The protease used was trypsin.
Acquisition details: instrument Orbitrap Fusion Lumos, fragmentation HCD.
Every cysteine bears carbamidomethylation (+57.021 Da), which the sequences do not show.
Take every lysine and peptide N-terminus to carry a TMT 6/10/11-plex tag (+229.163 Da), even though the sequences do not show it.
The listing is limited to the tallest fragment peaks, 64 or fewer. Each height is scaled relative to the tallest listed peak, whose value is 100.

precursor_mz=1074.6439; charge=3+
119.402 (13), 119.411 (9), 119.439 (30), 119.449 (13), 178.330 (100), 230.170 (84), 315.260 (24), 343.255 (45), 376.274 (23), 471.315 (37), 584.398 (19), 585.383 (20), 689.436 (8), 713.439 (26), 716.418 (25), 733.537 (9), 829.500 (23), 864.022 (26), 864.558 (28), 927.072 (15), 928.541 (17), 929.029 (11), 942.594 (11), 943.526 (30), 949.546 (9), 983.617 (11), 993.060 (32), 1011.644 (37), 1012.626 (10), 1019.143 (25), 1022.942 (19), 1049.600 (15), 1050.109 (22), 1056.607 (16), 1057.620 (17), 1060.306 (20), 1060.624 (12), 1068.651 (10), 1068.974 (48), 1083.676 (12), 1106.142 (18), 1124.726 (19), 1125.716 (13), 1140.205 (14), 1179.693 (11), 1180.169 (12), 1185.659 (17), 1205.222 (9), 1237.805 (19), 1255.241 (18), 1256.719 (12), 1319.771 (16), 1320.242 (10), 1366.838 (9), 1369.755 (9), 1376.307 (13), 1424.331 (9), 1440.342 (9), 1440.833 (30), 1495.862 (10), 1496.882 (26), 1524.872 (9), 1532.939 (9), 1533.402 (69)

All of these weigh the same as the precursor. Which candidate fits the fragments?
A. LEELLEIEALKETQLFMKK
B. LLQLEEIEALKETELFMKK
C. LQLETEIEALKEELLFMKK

The answer is C.

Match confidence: almost certain, 99%
Peak identities:
  230.170 whole tag
  315.260 a1
  343.255 b1
  376.274 y1
  471.315 b2
  584.398 b3
  713.439 b4
  733.537 y2
  864.022 b11^2
  864.558 y3
  927.072 y9^2
  928.541 b12^2
  943.526 b6
  983.617 y10^2
  993.060 b13^2
  1011.644 y4
  1019.143 y11^2
  1049.600 b14^2
  1050.109 b14^2+i
  1056.607 b7
  1057.620 b7+i
  1068.651 precursor-18^3
  1068.974 precursor-17^3
  1083.676 y12^2
  1106.142 b15^2
  1124.726 y5
  1140.205 y13^2
  1179.693 b16^2
  1185.659 b8
  1237.805 y6
  1255.241 y15^2
  1319.771 y16^2
  1366.838 y7
  1369.755 b10
  1376.307 y17^2
  1440.342 y18^2
  1440.833 y18^2+i